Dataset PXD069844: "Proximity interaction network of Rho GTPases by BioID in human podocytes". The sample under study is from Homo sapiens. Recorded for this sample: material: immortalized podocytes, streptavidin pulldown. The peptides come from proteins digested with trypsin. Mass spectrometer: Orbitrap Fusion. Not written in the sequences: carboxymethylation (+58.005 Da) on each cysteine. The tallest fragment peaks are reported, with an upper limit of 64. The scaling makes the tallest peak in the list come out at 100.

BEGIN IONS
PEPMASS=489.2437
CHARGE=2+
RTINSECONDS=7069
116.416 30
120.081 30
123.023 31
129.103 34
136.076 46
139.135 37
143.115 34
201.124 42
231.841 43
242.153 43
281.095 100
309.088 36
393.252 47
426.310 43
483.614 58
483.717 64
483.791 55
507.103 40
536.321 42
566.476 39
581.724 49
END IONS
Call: CFYIFVK
Certainty: moderate
Marked peaks: 120.081 Imm-F | 129.103 y1-H2O | 136.076 Imm-Y | 281.095 a2 | 309.088 b2 | 393.252 y3